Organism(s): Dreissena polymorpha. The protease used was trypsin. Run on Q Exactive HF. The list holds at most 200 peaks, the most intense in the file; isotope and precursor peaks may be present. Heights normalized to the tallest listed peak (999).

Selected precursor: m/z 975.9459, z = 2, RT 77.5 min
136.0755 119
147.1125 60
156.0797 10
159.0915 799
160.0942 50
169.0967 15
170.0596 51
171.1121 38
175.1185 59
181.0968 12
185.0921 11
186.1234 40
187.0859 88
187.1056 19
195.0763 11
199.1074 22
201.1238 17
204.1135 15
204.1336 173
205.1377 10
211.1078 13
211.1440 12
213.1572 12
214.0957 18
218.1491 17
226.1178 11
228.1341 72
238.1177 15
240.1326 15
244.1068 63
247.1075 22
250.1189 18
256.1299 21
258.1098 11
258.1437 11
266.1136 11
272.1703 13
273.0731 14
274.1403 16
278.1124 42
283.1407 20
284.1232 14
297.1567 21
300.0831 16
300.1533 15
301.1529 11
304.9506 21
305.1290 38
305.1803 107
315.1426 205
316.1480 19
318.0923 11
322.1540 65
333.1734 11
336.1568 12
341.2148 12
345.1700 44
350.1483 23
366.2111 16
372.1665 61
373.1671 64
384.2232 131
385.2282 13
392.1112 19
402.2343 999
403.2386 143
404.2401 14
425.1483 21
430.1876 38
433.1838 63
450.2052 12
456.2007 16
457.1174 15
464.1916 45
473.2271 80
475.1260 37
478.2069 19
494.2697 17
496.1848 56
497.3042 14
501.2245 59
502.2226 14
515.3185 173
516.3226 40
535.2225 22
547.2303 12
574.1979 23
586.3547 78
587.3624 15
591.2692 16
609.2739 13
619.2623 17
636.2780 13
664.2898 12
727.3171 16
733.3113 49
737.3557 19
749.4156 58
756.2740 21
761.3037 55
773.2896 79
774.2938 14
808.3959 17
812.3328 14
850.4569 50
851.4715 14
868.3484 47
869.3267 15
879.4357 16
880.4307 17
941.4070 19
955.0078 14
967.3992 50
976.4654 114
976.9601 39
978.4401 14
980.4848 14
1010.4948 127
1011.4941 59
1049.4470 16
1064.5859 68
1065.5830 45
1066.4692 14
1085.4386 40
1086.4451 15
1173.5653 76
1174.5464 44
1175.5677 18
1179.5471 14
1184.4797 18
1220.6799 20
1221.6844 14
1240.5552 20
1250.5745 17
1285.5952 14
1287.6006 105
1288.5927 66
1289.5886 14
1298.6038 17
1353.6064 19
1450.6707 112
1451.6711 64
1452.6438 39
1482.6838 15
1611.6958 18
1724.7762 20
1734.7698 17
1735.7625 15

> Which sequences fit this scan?
1) AGWWYNYC(cam)TYALPTGK (99%)

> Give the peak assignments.
136.0755: Imm-Y, 147.1125: y1, 159.0915: Imm-W, 160.0942: Imm-W isotope, 171.1121: int PT-CO, 181.0968: int PT-H2O, 186.1234: y2-H2O, 187.1056: y2-NH3, 199.1074: int PT, 204.1336: y2, 205.1377: y2 isotope, 211.1440: int LP, 238.1177: int PTG-H2O, 244.1068: int GW, 250.1189: int YN-CO, 256.1299: int PTG, 278.1124: int YN, 305.1803: y3, 315.1426: b3, 316.1480: b3 isotope, 322.1540: int WY-CO, 336.1568: int TYA, 345.1700: int WW-CO, 350.1483: int WY, 373.1671: int WW, 384.2232: y4-H2O, 385.2282: y4-H2O isotope, 402.2343: y4, 403.2386: y4 isotope, 404.2401: y4 2nd isotope, 425.1483: int YC(cam)T, 430.1876: int GWW, 464.1916: int WYN, 473.2271: a4, 496.1848: int C(cam)TYA, 497.3042: y5-H2O, 501.2245: b4, 515.3185: y5, 516.3226: y5 isotope, 586.3547: y6, 587.3624: y6 isotope, 664.2898: b5, 749.4156: y7, 761.3037: b6-NH3, 850.4569: y8, 1010.4948: y9, 1011.4941: y9 isotope, 1173.5653: y10, 1287.6006: y11, 1288.5927: y11 isotope, 1289.5886: y11 2nd isotope, 1450.6707: y12, 1451.6711: y12 isotope

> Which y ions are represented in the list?
y1, y2, y3, y4, y5, y6, y7, y8, y9, y10, y11 and y12.

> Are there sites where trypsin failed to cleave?
Missed sites: 0.

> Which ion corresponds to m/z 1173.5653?
m/z 1173.5653 is due to y10, that is, the last 10 residues (YCTYALPTGK), charge 1+.